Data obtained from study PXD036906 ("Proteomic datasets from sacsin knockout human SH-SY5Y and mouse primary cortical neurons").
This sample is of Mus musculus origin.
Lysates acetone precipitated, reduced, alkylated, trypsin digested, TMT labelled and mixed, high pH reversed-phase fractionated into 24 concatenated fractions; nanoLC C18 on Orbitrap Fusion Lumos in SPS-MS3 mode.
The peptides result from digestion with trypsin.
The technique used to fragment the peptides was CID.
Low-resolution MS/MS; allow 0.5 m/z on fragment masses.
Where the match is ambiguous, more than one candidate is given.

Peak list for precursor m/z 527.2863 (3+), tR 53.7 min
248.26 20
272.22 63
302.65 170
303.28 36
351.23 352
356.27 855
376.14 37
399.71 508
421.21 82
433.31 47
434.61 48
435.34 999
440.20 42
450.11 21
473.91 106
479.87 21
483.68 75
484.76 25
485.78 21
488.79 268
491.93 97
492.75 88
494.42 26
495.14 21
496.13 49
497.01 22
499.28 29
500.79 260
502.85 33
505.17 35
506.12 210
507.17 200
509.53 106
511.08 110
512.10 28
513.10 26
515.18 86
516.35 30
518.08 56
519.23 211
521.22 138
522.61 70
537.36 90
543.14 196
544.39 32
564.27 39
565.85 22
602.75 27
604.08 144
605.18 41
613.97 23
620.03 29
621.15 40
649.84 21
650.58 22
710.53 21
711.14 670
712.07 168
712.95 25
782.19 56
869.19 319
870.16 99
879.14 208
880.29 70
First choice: [+229.1629]-GYGPPPAPAPAAER [0.99]
Mods: a TMT 6/10/11-plex tag on the N-terminus
Calculated monoisotopic mass: 1578.8357 Da
Precursor mass error: +0.8 ppm
Share of listed intensity explained: 70%
Backbone bonds with an ion: 7 of 13
Peaks accounted for:
mz,ion
302.65,b4++
351.23,b5++
356.27,y7++
399.71,b6++
435.34,b7++
440.20,y9++
450.11,b2
488.79,y10++
519.23,b9++
521.22,precursor-H2O+++
537.36,y11++
543.14,y5
604.08,b4
605.18,b4 M+1
711.14,y7
712.07,y7 M+1
782.19,y8
869.19,b7
870.16,b7 M+1
879.14,y9
880.29,y9 M+1